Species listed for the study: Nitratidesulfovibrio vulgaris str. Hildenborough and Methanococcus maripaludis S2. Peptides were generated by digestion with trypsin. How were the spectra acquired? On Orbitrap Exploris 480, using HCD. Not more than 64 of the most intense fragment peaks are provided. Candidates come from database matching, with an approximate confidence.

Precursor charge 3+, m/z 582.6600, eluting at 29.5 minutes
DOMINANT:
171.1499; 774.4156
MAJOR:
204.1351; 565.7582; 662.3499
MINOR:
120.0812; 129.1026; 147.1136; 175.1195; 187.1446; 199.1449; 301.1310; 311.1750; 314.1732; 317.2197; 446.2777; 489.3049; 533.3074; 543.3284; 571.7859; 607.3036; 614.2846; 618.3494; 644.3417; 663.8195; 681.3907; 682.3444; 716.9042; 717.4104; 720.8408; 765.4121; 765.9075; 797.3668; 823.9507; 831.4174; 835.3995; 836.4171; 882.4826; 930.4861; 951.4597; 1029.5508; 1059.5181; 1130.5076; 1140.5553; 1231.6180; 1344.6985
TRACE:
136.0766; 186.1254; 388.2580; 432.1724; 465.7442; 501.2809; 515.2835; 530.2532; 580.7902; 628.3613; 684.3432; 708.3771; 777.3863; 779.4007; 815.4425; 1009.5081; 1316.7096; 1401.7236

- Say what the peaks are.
  120.0812  Imm-F
129.1026  y(1)-H2O
147.1136  y(1)
171.1499  a(2)
186.1254  y(2)-H2O
199.1449  b(2)
204.1351  y(2)
314.1732  b(3)
317.2197  y(3)
388.2580  y(4)
489.3049  y(5)
515.2835  b(9) 2+
618.3494  y(6)
716.9042  y(13) 2+
717.4104  y(7)
765.4121  y(14)-H2O 2+
765.9075  y(14)-NH3 2+
774.4156  y(14) 2+
815.4425  y(15)-NH3 2+
823.9507  y(15) 2+
882.4826  b(8)
1029.5508  b(9)

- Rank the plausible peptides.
  VVDALRNNFVETAIGK
Match confidence: confident
Could also be: none found
Probably co-isolated: YHMGIDRDAAPVNLIESSAIR (4+, m/z 582.80): y(1) 175.1195, b(2) 301.1310, b(3) 432.1724, y(4) 446.2777, y(5) 533.3074, y(6) 662.3499, b(10) 1130.5076